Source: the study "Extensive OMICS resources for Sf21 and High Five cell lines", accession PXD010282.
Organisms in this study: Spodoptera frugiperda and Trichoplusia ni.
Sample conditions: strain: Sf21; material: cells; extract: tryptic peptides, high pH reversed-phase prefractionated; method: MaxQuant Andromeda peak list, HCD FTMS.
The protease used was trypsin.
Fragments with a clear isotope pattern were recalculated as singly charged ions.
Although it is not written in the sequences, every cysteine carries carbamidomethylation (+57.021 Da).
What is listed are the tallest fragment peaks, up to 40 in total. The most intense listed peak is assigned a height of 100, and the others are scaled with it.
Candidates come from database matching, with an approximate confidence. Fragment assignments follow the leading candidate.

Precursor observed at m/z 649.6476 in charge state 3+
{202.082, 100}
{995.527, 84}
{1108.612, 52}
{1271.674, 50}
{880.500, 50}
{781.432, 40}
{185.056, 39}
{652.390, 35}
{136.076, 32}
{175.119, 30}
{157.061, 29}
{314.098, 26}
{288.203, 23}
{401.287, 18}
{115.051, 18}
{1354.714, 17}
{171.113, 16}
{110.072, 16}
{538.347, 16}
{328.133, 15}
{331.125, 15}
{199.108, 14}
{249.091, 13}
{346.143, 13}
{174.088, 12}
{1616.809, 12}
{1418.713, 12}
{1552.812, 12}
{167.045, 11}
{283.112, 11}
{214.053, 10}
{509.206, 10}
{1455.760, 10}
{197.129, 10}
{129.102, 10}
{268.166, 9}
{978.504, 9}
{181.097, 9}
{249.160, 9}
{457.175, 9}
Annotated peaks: 175.119 (y1) | 288.203 (y2) | 401.287 (y3) | 538.347 (y4) | 652.390 (y5) | 781.432 (y6) | 880.500 (y7) | 995.527 (y8) | 1108.612 (y9) | 1271.674 (y10) | 1418.713 (y11) | 1616.809 (y13) | 202.082 (b2) | 331.125 (b3) | 978.504 (y8-NH3) | 1354.714 (y11-CH4SO) | 1455.760 (y12-CH4SO) | 1552.812 (y13-CH4SO) | 185.056 (b2-NH3) | 314.098 (b3-NH3) | 174.088 (a2) | 171.113 (internal PT-CO) | 181.097 (internal PT-H2O) | 199.108 (internal PT) | 249.091 (internal TM(+15.99)) | 328.133 (internal PTM(+15.99)-H2O) | 346.143 (internal PTM(+15.99)) | 509.206 (internal PTM(+15.99)Y) | 110.072 (imm H) | 136.076 (imm Y)
Likeliest peptide: SNEPTM(+15.99)YLDVENHILR (prob. 0.99)
Modified residues: oxidation on M6
Molecular formula: C83H131N23O29S
Mass error: +0.3 ppm
Explained intensity: 86%
Bonds covered: 13 of 15
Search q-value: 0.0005
Neutral mass: 1945.921 Da